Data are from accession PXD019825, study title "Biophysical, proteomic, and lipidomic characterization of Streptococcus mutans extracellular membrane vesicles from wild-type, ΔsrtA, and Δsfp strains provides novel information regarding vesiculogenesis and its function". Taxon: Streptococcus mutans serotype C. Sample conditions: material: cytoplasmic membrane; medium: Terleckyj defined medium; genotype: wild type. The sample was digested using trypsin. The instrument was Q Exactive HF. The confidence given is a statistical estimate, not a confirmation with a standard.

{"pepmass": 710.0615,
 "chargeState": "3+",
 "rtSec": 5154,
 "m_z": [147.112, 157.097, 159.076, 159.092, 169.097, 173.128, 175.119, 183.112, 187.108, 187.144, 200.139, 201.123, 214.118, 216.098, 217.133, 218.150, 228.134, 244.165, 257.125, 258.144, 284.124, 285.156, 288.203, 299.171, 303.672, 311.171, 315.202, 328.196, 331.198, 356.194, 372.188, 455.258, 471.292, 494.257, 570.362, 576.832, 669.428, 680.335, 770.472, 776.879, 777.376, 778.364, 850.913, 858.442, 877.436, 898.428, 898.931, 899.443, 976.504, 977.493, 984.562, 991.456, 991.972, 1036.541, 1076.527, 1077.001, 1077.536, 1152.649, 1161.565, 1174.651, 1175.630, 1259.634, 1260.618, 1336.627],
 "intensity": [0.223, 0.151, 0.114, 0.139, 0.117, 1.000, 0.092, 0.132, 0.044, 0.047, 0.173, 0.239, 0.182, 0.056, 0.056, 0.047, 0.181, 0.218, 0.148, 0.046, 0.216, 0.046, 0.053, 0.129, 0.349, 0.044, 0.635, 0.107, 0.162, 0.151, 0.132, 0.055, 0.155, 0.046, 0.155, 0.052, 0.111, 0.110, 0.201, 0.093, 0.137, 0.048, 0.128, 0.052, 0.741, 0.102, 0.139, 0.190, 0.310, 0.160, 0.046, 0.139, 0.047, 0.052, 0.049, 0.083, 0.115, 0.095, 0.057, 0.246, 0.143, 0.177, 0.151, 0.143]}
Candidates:
* VGAGAVVVSDVPADVTVVGVPAK, carrying a sodium ion in place of a proton (+21.982 Da) at an undetermined site (0.90)
Protein: Serine acetyltransferase (cysE, A0AAX1K2D5)
Location: 143-165
Species: Streptococcus mutans
Observed mass: 2127.163 Da
Annotation: 147.112 = y1, 157.097 = b2, 200.139 = a3, 201.123 = y2-17, 218.150 = y2, 228.134 = b3, 257.125 = internal-GAGA, 284.124 = internal-PAD, 285.156 = b4, 299.171 = internal-AGAV, 315.202 = y3, 328.196 = a5, 356.194 = b5, 455.258 = b6, 471.292 = y5, 570.362 = y6, 576.832 = y12(2+), 669.428 = y7, 770.472 = y8, 877.436 = b10, 976.504 = b11, 984.562 = y10, 1152.649 = y12, 1259.634 = b14